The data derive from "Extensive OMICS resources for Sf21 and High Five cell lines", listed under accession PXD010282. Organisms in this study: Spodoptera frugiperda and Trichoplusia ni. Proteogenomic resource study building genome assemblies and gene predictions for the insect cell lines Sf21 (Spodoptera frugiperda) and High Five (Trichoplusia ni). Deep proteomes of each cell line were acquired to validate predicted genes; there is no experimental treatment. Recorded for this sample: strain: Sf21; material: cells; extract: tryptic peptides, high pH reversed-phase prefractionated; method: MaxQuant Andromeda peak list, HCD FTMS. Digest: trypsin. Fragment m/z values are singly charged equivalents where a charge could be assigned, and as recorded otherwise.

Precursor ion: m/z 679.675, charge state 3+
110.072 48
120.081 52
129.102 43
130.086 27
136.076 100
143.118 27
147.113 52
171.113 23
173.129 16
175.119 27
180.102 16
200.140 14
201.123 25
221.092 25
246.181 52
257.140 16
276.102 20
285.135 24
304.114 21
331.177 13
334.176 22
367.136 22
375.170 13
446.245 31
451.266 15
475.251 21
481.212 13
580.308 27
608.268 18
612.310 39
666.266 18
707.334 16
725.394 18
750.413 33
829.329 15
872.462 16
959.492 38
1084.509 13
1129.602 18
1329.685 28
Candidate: YGLM[+15.9949]QVAEGLSFLHNDVK
Estimated probability: 0.99
PTMs: oxidation on M4
Formula: C91H141N23O28S
Theoretical neutral mass: 2036.0037 Da
Backbone bonds with an ion: 12 of 17
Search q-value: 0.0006
Residues the ladder does not order: Y1-G2, Q5-V6, A7-E8, G9-L10, N15-D16
Peak annotations: imm H at 110.072, imm F at 120.081, y1-H2O at 129.102, y1-NH3 at 130.086, imm Y at 136.076, internal GL-CO at 143.118, y1 at 147.113, internal GL at 171.113, internal LS-CO at 173.129, internal LS at 201.123, b2 at 221.092, y2 at 246.181, internal M[+15.9949]Q at 276.102, b3 at 334.176, internal HND at 367.136, internal M[+15.9949]QV at 375.170, y4 at 475.251, b4 at 481.212, y5 at 612.310, y6 at 725.394, y7 at 872.462, y8 at 959.492, y10 at 1129.602, y12 at 1329.685